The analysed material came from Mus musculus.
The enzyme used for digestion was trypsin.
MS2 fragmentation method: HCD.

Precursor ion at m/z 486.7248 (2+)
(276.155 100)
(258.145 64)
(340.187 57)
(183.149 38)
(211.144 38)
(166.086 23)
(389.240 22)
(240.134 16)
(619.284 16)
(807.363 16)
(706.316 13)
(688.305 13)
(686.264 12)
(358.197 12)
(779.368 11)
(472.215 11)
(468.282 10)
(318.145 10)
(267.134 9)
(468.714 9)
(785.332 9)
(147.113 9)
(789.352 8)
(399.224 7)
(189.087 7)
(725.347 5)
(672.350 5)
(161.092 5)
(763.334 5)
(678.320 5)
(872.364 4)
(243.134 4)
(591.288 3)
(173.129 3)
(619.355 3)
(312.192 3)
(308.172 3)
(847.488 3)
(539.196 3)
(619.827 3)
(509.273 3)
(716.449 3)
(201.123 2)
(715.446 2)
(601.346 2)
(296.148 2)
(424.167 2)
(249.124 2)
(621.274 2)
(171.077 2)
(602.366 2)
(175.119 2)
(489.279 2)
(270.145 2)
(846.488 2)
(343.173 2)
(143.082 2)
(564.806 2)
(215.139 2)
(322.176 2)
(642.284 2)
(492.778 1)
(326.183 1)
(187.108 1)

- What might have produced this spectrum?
  ARDEFSTF
Confidence: high
Runners-up: none in contention

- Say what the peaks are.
  y1 +F	166.086
y2 +T	267.134
b3 +ARD	343.173
b4 +E	472.215
b5 +F	619.284
b6 +S	706.316
b7 +T	807.363
y2-H2O	249.124
b6-H2O	688.305
b7-H2O	789.352
a5	591.288
a6	678.320
a7	779.368

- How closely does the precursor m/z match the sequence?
  Expected m/z 486.7247; deviation +0.2 ppm.

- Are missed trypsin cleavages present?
  Missed after R2; count 1.

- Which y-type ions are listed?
  y1 and y2.

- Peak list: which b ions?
  b3, b4, b5, b6 and b7.